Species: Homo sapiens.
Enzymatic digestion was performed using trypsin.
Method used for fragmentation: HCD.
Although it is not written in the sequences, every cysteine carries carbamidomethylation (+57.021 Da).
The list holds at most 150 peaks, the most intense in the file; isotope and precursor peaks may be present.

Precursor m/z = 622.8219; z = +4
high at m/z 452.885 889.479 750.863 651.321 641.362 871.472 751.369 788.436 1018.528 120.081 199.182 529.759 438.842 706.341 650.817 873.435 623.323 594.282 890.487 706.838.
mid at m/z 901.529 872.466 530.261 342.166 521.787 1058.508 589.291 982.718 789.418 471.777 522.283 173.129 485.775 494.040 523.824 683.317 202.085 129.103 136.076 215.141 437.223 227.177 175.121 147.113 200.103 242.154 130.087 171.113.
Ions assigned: 147.113 y(1), 589.291 y(5), 873.435 y(7), 437.223 y(7)++, 1058.508 y(9), 529.759 y(9)++, 594.282 y(10)++, 650.817 y(11)++, 750.863 y(13)++, 641.362 b(5), 788.436 b(6), 889.479 b(7), 129.103 y(1)-H2O, 130.087 y(1)-NH3, 706.341 y(12)-H2O++, 871.472 b(7)-H2O, 485.775 b(8)-H2O++, 521.787 b(9)-NH3++, 171.113 int(VA), 120.081 Imm-F, 530.261 y(9)++ isotope, 706.838 y(12)-H2O++ isotope, 751.369 y(13)++ isotope, 890.487 b(7) isotope
Potential peptides:
- IRELEFTVAQ[Deamidated]LEGQFHQENAK (prob. 95%)
PTMs: deamidation on Q10 | Formula: C110H170N30O36 | Matched intensity: 57% | Protein match: KN motif and ankyrin repeat domain-containing protein 4 (KANK4, Q5T7N3) | Protein positions: 384-404 | Residues the ladder does not order: I1-E5, A9-Q10, G13-Q14, F15-H16, Q17-A20